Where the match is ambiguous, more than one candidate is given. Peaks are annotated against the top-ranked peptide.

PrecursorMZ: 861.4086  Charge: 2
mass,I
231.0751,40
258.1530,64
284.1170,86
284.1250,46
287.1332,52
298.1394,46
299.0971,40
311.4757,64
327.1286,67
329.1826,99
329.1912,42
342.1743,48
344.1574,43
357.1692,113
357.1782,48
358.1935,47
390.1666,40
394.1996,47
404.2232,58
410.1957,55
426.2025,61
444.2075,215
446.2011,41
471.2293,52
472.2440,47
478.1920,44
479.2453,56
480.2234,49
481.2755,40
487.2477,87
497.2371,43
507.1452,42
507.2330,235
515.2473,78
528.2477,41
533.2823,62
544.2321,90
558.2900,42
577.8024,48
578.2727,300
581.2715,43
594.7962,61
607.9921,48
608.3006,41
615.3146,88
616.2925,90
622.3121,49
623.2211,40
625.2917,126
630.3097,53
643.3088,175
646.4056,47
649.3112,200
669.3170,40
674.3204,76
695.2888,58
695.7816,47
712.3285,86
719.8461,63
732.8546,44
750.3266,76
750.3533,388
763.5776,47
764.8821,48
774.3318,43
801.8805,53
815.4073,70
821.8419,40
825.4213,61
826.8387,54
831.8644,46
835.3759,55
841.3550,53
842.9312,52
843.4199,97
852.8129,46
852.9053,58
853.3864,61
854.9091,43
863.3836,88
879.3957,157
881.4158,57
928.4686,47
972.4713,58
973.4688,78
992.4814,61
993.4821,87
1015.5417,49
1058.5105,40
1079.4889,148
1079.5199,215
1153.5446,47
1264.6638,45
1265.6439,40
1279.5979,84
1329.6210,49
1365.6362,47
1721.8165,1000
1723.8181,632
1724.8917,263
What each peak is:
y4	507.2330
y5	578.2727
y6	649.3112
y7	750.3533
y8	879.3957
y9	992.4814
y10	1079.5199
y13	1365.6362
y14^2+	732.8546
b4	357.1782
b5	444.2075
b6	515.2473
b7	643.3088
b9	843.4199
b10	972.4713
b14	1329.6210
y3-CH4SO	329.1912
y13-H2O^2+	674.3204
b5-H2O	426.2025
b6-H2O	497.2371
b7-H2O	625.2917
b8-H2O	712.3285
b9-H2O	825.4213
a4	329.1826
a6	487.2477
precursor-NH3^2+	852.9053
precursor	1721.8165
SAQ internal	287.1332
Candidate: EAGVSAQSLETAANAM[Oxidation]R
Reliability: 0.99
Modified residues: oxidation on M16
Elemental formula: C68H116N22O28S
Backbone bonds with an ion: 12 of 16
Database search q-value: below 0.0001
Taxon: Caulobacter vibrioides

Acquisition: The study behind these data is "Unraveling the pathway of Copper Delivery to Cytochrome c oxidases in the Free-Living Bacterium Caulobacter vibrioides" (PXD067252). Sample source (organism): Caulobacter vibrioides NA1000. Protease for the digest: trypsin. These spectra were measured on timsTOF Pro.